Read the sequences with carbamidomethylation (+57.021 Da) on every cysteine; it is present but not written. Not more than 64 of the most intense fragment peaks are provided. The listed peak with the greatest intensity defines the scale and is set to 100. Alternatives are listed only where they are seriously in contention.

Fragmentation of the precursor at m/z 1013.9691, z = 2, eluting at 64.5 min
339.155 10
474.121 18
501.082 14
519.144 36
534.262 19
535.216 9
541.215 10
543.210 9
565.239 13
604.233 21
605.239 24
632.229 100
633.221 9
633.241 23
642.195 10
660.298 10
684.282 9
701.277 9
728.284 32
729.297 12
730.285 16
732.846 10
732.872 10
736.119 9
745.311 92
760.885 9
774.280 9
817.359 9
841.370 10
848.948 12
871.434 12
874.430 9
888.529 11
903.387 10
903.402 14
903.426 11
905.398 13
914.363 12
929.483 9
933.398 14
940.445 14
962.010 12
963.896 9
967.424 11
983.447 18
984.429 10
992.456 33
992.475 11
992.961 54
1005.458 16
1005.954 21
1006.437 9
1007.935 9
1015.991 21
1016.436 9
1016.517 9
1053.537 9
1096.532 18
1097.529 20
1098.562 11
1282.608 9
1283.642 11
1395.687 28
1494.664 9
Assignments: y4+ (534.262) | y7+ +DYK(+43.01) (983.447) | y8+ +L (1096.532) | y9+ +W (1282.608) | y10+ +L (1395.687) | b4+ (519.144) | b5+ +I (632.229) | b6+ +L (745.311) | b6-NH3+ (728.284) | b7-NH3+ (914.363) | a5+ (604.233) | precursor-NH3++ (1005.458) | precursor-NH3++ iso1 (1005.954) | y8+ iso1 (1097.529)
Call: CDENILWLDYK(+43.01)NICK (40%)

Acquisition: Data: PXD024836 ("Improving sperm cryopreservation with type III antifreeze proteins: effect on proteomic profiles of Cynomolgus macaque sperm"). Sample conditions: organism: Macaca fascicularis; material: sperm. Protease: trypsin. Measurements were performed with timsTOF Pro as the instrument.